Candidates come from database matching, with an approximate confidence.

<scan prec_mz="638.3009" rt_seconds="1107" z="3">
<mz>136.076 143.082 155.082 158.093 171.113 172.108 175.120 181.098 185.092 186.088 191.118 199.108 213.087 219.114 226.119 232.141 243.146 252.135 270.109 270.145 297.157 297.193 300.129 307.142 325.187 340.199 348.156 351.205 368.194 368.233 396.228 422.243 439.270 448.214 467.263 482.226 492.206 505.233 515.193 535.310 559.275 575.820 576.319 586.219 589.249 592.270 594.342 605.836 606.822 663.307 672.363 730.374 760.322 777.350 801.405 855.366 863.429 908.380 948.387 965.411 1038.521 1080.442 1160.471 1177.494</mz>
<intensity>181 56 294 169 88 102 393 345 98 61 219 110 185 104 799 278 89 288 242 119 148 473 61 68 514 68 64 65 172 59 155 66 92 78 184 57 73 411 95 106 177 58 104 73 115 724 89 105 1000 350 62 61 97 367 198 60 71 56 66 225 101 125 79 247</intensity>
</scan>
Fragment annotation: 143.082 -> b2, 158.093 -> y1-NH3, 175.120 -> y1, 181.098 -> y3^2, 226.119 -> int(APG), 232.141 -> y2, 252.135 -> int(PTA-H2O), 270.109 -> int(PDG), 270.145 -> int(PTA), 297.157 -> b4, 325.187 -> int(PGAV), 340.199 -> a5, 368.194 -> b5, 422.243 -> int(PGAVP), 439.270 -> a6, 448.214 -> y4, 467.263 -> b6, 482.226 -> int(PTAPD), 505.233 -> y5, 515.193 -> int(PDGMN), 589.249 -> y12^2, 592.270 -> y6, 663.307 -> y7, 760.322 -> y8-NH3, 777.350 -> y8, 948.387 -> y10-NH3, 965.411 -> y10, 1080.442 -> y11, 1160.471 -> y12-NH3, 1177.494 -> y12
Top candidate: AAPGAVPTAPDGMNASGSEGR
ID confidence: 0.99
Theoretical neutral mass: 1911.8745 Da; Intensity explained: 59%; Cleavages seen: 15 of 20; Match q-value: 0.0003; Source protein: Peptidoglycan-associated protein (pal, A0A0K2GHI3); Organism: Nitrospira moscoviensis

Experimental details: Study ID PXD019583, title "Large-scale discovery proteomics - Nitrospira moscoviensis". Sample organism: Nitrospira moscoviensis. Sample details: strain: M-1; genome: NZ_CP011801.1; material: cells; medium: NOB mineral salts medium with nitrite; setting: membrane bioreactor, steady state; extract: membrane protein fraction (DDM solubilised). The proteins were cleaved with trypsin. Source instrument: Q Exactive.